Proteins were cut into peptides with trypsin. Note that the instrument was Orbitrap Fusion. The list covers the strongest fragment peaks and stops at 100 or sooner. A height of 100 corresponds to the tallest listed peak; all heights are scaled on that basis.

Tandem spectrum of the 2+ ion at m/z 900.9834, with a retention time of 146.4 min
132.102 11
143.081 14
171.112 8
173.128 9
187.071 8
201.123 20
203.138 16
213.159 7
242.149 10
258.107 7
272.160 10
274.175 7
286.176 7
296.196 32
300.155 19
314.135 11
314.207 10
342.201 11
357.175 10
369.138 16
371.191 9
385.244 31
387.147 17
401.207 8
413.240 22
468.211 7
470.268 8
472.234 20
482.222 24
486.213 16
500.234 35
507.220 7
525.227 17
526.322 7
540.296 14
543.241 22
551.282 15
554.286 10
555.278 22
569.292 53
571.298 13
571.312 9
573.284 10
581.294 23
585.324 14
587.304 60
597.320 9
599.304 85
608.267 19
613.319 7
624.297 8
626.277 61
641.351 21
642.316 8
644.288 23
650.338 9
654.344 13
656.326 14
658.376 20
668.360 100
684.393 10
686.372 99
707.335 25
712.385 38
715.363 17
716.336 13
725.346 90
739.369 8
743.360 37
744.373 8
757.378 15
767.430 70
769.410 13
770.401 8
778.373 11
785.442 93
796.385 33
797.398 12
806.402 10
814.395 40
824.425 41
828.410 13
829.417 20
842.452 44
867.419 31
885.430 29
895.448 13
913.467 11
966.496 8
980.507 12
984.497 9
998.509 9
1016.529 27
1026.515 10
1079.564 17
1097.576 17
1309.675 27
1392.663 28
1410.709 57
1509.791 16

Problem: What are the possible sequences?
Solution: VTLASDVVGPSATETVAAL
ID confidence: 0.99
Other possibilities: none found

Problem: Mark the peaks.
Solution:
m/z 132.102: y1
m/z 203.138: y2
m/z 274.175: y3
m/z 1016.529: y11
m/z 201.123: b2
m/z 314.207: b3
m/z 385.244: b4
m/z 587.304: b6
m/z 686.372: b7
m/z 785.442: b8
m/z 842.452: b9
m/z 1097.576: b12
m/z 585.324: y6-H2O
m/z 998.509: y11-H2O
m/z 296.196: b3-H2O
m/z 569.292: b6-H2O
m/z 668.360: b7-H2O
m/z 767.430: b8-H2O
m/z 1079.564: b12-H2O
m/z 1309.675: b14-H2O
m/z 1410.709: b15-H2O
m/z 1509.791: b16-H2O
m/z 173.128: a2
m/z 658.376: a7
m/z 242.149: internal-VAA
m/z 272.160: internal-LAS
m/z 286.176: internal-TLA
m/z 357.175: internal-PSAT
m/z 371.191: internal-DVVG

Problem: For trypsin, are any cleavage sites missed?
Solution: None were missed.

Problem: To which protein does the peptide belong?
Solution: Phosphoglycerate kinase (pgk, A0A0V8RR38), residues 87 to 105.